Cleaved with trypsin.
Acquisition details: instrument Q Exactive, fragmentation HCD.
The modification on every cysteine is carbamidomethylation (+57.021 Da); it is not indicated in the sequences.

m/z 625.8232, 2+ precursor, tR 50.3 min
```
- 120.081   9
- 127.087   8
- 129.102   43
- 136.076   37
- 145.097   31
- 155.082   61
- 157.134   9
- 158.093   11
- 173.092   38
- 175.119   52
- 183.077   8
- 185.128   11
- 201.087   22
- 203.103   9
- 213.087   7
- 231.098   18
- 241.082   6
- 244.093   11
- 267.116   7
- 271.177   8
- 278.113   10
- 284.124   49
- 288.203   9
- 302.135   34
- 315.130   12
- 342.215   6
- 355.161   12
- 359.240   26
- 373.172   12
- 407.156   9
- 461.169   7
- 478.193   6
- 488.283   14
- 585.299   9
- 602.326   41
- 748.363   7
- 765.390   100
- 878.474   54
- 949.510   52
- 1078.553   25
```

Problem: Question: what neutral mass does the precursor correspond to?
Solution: 1249.632 Da, where the mass equals 2 times (m/z − 1.00728).

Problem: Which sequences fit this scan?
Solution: {"ATEALYNEALR": "very high"}

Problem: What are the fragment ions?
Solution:
- imm Y, 136.076
- a2, 145.097
- b2-H2O, 155.082
- int AL-CO, 157.134
- y1-NH3, 158.093
- b2, 173.092
- y1, 175.119
- int EA-H2O, 183.077
- int AL, 185.128
- int EA, 201.087
- int TE-CO, 203.103
- int TE-H2O, 213.087
- int TE, 231.098
- int NE, 244.093
- y2-NH3, 271.177
- int YN, 278.113
- b3-H2O, 284.124
- y2, 288.203
- b3, 302.135
- int NEA, 315.130
- y3-NH3, 342.215
- b4-H2O, 355.161
- y3, 359.240
- b4, 373.172
- int YNE, 407.156
- int YNEA, 478.193
- y4, 488.283
- y5-NH3, 585.299
- y5, 602.326
- y6-NH3, 748.363
- y6, 765.390
- y7, 878.474
- y8, 949.510
- y9, 1078.553